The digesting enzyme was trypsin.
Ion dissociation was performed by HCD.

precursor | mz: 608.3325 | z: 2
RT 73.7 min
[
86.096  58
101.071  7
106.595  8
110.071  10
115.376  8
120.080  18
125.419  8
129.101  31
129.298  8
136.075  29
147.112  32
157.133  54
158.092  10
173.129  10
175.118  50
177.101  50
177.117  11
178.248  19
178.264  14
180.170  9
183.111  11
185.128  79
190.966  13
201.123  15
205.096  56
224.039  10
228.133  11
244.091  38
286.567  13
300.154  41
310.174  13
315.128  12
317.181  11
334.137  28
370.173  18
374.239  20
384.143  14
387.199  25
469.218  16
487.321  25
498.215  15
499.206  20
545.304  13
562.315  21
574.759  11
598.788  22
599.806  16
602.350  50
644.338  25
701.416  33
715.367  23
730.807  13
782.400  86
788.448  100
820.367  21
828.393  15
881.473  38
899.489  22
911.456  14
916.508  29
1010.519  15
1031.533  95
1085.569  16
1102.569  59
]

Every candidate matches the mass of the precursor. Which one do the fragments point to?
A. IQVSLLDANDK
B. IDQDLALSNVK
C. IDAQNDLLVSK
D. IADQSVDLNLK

Candidate D, IADQSVDLNLK. Count of matched b and y ions: 2 for A, 2 for B, 5 for C and 11 for D.

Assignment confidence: confident, 99%
Peak annotations: y1+ 147.11 | y3+ 374.24 | y4+ 487.32 | y5+ 602.35 | y6+ 701.42 | y7+ 788.45 | y8+ 916.51 | y9+ 1031.53 | y10+ 1102.57 | b2+ 185.13 | b3+ 300.15 | y1-H2O+ 129.10 | b5-NH3+ 498.22 | a2+ 157.13 | LN internal 228.13 | DQ internal 244.09 | ADQ internal 315.13 | immonium L/I 86.10 | immonium Q 101.07